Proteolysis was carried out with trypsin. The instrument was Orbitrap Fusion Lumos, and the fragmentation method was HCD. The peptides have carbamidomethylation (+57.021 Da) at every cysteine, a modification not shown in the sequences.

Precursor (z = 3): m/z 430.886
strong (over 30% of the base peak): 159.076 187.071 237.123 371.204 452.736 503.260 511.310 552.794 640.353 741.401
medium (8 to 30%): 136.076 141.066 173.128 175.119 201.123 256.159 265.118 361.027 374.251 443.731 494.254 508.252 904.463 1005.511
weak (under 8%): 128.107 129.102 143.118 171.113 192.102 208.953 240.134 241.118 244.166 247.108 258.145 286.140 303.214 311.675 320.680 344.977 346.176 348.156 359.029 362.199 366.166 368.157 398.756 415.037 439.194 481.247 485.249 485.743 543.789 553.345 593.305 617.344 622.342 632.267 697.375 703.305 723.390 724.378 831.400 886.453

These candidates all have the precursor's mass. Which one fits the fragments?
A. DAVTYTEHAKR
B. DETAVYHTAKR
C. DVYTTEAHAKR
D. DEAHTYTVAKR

Answer: A
Matched b and y ions per candidate: 16 for A, 3 for B, 5 for C and 3 for D.

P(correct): 0.99
Fragment assignments:
y1 175.12
y2 303.21
y3 374.25
y4 511.31
y4++ 256.16
y5 640.35
y5++ 320.68
y6 741.40
y6++ 371.20
y7 904.46
y7++ 452.74
y8 1005.51
y8++ 503.26
y9++ 552.79
b2 187.07
b3 286.14
y5-H2O 622.34
y5-H2O++ 311.68
y6-H2O 723.39
y6-NH3 724.38
y6-H2O++ 362.20
y7-H2O 886.45
y7-H2O++ 443.73
y8-H2O++ 494.25
y9-H2O++ 543.79
a2 159.08
a3 258.15
internal AV-CO 143.12
internal AV 171.11
internal VT-CO 173.13
internal VT 201.12
internal TY-CO 237.12
internal TY-H2O 247.11
internal TY 265.12
internal TYT-H2O 348.16
internal TYT 366.17
internal TEH 368.16
internal TEHA 439.19
Imm-Y 136.08